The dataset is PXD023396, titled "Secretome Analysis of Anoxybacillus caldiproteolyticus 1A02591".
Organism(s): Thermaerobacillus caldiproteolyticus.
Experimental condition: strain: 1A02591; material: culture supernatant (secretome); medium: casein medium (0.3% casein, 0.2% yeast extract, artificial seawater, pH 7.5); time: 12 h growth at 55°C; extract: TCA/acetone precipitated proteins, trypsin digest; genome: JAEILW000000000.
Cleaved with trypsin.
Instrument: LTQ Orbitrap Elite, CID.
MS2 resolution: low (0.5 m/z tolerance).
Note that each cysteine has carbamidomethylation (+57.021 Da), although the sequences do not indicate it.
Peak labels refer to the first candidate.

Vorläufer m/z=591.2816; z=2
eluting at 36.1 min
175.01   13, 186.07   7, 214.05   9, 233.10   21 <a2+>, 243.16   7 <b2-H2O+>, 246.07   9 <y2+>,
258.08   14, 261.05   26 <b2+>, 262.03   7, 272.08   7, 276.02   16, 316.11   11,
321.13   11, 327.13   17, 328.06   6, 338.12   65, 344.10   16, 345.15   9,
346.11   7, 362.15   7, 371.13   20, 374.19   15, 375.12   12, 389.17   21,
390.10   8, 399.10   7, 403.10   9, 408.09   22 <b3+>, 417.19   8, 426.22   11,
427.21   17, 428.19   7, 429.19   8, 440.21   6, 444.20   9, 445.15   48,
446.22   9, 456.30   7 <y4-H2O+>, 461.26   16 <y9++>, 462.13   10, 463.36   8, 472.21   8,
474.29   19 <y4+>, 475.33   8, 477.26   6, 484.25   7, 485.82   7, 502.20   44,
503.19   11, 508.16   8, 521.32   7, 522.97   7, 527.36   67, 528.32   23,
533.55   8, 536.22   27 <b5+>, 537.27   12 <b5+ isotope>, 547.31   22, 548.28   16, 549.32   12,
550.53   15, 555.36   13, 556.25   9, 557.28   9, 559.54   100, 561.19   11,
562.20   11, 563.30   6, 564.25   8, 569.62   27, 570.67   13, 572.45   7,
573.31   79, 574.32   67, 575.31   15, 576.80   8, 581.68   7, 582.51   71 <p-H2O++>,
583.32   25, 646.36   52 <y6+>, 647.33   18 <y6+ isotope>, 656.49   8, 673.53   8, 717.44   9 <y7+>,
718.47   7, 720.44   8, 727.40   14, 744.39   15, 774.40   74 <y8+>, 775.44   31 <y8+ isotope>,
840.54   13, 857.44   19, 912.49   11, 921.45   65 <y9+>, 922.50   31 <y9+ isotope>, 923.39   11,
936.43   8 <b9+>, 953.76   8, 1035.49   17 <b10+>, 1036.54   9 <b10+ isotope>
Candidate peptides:
#1 M(ox)LM(ox)GAGDEVVK, 99%
PTMs: oxidation on M1 and oxidation on M3
Chemical formula: C48H84N12O18S2
Precursor error: +1.6 ppm
Cleavages seen: 7 of 10
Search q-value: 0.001